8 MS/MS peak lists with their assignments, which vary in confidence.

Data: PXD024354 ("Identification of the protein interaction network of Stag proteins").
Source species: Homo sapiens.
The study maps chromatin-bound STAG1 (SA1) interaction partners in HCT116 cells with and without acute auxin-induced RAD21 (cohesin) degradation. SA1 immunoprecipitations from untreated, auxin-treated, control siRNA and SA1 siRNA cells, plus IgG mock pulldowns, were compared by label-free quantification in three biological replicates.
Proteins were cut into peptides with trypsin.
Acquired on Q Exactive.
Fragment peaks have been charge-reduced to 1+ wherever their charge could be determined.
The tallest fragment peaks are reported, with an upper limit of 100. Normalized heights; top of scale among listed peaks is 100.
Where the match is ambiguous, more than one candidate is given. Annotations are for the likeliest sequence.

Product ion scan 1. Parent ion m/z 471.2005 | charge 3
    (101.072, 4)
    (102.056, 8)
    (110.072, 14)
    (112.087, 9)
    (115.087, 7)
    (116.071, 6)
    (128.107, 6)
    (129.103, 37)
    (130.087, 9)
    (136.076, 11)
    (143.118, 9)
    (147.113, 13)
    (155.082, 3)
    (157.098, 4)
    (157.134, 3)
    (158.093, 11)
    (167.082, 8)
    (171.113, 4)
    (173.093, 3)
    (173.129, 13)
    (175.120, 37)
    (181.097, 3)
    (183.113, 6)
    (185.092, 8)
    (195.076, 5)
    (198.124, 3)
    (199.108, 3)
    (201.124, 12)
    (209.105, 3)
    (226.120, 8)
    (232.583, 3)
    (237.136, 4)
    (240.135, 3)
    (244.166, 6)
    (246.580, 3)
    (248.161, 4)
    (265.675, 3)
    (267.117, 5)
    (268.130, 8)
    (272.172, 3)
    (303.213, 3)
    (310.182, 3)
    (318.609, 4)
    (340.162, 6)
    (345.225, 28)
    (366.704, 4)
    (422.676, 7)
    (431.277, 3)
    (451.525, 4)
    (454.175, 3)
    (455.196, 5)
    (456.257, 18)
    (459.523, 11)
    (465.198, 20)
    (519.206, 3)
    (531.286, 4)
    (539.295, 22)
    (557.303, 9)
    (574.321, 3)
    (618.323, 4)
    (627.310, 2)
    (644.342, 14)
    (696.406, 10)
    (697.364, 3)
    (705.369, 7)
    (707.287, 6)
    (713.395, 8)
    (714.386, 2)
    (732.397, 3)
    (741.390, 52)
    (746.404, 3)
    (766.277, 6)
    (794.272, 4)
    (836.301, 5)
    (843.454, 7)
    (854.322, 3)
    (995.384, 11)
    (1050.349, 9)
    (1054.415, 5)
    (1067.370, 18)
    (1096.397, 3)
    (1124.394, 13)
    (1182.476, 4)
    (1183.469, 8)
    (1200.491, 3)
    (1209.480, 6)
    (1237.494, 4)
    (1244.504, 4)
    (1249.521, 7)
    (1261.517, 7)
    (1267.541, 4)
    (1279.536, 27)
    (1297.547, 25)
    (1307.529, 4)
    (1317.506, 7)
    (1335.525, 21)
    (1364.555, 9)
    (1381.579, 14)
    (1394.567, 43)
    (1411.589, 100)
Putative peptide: unidentified

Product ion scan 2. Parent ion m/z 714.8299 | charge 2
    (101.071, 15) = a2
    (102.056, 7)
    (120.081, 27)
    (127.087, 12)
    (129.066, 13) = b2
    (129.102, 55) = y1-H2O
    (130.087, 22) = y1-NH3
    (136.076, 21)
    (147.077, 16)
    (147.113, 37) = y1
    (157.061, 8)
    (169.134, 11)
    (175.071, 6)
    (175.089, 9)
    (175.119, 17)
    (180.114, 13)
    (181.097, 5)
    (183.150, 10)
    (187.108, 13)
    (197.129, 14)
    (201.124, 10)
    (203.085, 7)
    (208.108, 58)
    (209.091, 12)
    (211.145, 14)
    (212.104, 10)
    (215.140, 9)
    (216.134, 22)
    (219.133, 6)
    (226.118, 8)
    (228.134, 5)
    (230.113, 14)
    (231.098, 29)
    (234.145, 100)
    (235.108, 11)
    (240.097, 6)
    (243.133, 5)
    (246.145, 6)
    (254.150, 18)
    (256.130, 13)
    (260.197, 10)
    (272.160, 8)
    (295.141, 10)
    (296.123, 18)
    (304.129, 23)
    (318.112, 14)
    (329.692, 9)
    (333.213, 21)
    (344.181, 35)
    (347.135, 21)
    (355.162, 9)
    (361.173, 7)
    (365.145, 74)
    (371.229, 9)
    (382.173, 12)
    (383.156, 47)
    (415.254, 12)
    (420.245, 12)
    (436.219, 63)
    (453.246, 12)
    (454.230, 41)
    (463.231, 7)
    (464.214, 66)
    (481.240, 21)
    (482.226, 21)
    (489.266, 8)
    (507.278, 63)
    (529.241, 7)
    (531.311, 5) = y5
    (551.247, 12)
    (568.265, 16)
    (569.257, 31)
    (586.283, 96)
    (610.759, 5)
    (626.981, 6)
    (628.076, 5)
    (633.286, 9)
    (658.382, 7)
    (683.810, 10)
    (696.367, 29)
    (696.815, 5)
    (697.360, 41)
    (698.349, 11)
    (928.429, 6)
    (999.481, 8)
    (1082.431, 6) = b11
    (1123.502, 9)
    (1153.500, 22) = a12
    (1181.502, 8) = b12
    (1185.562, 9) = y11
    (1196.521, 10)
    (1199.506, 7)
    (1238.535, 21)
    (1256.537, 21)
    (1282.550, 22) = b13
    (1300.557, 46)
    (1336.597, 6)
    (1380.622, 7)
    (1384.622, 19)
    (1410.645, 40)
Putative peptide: GADSELSTVPSVTK with a calcium ion in place of two protons (+37.947 Da); the site is not settled (confidence 35%)

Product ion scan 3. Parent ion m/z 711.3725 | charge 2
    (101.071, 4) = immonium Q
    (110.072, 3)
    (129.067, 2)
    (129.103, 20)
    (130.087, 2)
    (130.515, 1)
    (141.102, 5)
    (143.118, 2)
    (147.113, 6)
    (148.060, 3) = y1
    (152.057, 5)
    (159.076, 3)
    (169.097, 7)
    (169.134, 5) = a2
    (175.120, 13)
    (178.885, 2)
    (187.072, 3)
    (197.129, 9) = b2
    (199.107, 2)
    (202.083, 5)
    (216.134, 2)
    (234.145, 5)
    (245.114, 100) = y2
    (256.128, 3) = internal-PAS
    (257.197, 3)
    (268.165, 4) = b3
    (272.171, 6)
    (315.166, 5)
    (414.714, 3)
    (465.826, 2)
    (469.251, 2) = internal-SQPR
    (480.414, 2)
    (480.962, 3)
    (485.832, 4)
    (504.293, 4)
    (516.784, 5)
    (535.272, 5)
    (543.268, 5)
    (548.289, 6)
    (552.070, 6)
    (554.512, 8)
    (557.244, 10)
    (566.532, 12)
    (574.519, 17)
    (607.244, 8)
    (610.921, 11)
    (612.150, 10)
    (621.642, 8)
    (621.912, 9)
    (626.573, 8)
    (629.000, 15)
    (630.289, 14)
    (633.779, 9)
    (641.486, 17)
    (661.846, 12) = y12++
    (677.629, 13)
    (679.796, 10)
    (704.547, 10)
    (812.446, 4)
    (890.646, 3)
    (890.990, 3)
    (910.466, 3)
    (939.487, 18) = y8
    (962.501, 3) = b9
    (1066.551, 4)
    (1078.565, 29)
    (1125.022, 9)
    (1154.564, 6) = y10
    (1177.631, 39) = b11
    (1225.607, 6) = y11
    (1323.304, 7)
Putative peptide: VPASQPRPESKPE (confidence 99%)

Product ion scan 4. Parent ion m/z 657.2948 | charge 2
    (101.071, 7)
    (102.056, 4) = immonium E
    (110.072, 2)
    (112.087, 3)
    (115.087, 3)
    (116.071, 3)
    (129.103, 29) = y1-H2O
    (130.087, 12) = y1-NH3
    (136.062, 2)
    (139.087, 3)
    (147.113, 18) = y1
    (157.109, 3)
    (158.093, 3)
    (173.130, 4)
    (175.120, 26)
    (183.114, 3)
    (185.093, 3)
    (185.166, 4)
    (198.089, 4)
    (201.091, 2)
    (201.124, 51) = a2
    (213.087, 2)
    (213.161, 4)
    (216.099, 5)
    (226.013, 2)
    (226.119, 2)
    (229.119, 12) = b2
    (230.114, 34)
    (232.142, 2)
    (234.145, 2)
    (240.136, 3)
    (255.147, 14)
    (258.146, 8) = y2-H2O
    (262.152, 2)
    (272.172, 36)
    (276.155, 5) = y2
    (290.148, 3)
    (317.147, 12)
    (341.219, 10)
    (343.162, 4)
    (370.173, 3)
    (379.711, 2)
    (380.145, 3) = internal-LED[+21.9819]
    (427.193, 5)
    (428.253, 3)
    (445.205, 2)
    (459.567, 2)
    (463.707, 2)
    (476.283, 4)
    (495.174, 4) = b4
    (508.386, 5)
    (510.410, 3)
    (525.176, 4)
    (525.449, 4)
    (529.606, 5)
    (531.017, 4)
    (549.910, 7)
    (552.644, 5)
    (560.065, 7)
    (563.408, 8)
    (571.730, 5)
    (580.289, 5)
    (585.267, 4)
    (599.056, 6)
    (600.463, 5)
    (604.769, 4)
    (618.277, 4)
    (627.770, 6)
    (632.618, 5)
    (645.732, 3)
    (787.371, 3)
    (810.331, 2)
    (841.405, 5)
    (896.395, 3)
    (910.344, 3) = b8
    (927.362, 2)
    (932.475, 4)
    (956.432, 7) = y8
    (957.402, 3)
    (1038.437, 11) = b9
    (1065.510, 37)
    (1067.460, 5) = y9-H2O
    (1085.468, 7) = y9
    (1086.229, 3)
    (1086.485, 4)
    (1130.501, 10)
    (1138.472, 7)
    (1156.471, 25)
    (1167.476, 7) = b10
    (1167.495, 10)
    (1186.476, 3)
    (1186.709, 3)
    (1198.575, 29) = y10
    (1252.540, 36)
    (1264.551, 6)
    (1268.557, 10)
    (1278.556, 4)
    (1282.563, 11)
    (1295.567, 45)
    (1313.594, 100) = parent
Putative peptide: DLEDTEANKEK plus a sodium ion in place of a proton (+21.982 Da), site not determined (confidence 90%)

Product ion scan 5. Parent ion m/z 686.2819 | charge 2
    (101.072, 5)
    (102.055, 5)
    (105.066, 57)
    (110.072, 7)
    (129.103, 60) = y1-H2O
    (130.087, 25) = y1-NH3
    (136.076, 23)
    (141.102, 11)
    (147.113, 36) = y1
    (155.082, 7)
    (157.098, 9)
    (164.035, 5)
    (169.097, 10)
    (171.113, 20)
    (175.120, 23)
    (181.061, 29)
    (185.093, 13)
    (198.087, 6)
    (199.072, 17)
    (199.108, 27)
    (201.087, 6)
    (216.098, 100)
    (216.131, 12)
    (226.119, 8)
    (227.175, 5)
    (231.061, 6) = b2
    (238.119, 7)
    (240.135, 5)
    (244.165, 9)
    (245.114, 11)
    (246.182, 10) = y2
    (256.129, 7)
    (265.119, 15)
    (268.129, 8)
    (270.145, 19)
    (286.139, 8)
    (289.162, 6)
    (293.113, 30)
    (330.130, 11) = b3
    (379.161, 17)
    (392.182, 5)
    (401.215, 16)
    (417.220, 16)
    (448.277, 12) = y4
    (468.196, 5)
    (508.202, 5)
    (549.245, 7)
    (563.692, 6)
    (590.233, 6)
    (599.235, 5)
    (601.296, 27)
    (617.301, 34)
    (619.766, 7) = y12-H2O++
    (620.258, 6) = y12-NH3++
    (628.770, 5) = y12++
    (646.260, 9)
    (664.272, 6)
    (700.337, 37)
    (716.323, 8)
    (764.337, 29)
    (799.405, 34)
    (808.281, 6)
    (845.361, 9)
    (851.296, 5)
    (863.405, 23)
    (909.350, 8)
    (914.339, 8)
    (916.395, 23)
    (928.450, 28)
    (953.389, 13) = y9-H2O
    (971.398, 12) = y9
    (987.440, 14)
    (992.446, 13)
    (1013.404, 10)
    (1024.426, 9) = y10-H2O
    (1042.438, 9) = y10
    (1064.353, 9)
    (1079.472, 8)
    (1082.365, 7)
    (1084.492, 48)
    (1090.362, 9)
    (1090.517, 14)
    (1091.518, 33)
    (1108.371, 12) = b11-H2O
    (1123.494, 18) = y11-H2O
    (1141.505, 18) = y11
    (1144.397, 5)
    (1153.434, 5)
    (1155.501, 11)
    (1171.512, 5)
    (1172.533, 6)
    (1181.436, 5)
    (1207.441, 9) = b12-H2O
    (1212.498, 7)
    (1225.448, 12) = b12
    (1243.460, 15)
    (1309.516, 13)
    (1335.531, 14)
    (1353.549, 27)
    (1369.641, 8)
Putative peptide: DDVAPESGDTTVK with a calcium ion in place of two protons (+37.947 Da); the site is not settled (confidence 90%)

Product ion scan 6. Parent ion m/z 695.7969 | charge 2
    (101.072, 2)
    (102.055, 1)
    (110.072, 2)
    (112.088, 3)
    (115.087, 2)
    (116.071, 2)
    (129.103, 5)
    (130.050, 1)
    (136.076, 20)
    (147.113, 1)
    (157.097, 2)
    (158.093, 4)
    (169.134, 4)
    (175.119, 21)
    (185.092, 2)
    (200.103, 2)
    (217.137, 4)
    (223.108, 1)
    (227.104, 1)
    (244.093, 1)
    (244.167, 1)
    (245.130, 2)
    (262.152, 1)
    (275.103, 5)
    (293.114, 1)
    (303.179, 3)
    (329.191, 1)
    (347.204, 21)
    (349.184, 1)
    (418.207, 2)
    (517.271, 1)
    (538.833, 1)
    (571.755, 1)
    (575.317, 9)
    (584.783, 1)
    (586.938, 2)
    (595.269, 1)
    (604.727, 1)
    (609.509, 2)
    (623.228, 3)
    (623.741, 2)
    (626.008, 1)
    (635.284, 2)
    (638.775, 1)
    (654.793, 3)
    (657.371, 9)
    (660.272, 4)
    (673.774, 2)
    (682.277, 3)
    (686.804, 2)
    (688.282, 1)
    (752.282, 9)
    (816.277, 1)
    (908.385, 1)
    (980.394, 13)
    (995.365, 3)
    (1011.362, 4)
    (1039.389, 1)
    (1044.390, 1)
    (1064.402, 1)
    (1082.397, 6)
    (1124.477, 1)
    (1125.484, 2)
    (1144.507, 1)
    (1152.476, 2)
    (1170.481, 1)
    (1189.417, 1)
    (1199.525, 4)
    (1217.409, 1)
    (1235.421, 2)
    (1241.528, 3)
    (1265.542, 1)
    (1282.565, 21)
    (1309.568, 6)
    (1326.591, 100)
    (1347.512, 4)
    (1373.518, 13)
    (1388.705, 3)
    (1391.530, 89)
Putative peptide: no confident match

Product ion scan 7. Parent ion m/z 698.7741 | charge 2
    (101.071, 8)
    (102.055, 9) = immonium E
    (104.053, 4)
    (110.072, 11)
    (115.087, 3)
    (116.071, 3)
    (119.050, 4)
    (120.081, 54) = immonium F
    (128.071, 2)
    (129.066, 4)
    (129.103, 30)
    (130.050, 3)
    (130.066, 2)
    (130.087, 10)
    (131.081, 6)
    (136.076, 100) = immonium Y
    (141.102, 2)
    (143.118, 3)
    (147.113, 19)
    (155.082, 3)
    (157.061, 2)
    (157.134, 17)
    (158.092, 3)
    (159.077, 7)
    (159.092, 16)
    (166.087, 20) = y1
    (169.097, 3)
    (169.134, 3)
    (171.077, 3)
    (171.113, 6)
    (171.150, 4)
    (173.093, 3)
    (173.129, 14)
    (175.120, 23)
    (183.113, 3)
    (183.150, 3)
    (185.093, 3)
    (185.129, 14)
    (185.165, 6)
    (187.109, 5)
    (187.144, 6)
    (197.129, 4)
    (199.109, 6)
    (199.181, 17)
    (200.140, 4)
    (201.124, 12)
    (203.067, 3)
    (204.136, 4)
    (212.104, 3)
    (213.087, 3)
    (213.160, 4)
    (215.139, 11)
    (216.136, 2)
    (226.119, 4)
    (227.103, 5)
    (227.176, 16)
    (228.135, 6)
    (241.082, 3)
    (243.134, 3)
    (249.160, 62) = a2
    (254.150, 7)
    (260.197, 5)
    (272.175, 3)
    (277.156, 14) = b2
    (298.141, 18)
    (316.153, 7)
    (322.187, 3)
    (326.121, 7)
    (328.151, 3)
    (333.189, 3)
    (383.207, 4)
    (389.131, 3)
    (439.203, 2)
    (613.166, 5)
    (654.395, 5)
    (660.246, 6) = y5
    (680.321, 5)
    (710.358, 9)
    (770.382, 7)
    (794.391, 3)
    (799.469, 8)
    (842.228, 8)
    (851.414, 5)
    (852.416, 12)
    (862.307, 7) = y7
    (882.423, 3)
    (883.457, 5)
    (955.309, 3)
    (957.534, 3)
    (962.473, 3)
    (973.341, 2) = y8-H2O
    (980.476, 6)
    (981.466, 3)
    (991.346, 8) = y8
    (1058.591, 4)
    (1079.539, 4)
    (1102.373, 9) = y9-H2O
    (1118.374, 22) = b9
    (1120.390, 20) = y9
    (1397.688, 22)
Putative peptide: YLEESDEDDLF + a sodium ion in place of a proton (+21.982 Da) (site open) (confidence 90%)

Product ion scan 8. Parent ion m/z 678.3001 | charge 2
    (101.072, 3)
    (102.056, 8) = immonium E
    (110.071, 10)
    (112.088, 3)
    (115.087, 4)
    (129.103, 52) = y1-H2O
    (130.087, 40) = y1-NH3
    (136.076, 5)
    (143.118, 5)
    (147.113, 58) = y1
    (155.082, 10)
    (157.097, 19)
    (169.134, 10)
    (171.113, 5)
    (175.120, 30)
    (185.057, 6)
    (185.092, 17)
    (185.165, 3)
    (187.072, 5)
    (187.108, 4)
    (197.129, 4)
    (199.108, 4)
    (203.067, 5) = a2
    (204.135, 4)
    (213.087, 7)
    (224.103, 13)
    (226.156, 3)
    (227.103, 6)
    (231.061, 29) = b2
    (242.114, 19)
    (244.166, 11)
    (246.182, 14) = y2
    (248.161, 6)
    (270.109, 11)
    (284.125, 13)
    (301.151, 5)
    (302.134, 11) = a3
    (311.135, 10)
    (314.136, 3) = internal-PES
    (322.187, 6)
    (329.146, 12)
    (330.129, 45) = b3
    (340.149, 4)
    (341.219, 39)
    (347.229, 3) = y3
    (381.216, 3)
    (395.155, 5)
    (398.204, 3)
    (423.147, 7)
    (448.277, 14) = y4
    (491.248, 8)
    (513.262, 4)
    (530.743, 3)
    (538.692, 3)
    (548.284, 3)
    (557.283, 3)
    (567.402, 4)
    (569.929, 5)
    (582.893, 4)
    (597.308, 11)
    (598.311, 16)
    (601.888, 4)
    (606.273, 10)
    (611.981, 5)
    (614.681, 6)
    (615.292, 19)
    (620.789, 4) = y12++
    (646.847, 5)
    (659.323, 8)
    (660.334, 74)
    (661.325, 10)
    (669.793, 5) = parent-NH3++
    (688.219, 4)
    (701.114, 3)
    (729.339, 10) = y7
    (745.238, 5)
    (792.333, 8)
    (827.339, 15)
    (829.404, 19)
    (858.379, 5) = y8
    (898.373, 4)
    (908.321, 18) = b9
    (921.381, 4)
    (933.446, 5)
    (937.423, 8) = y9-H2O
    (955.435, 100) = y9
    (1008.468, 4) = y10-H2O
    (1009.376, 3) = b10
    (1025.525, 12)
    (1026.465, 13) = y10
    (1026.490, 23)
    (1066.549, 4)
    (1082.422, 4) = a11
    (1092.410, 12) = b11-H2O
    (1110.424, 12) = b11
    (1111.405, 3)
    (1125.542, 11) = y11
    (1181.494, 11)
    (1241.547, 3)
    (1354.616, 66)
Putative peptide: DDVAPESGDTTVK and a sodium ion in place of a proton (+21.982 Da), position not fixed by the fragments (confidence 90%)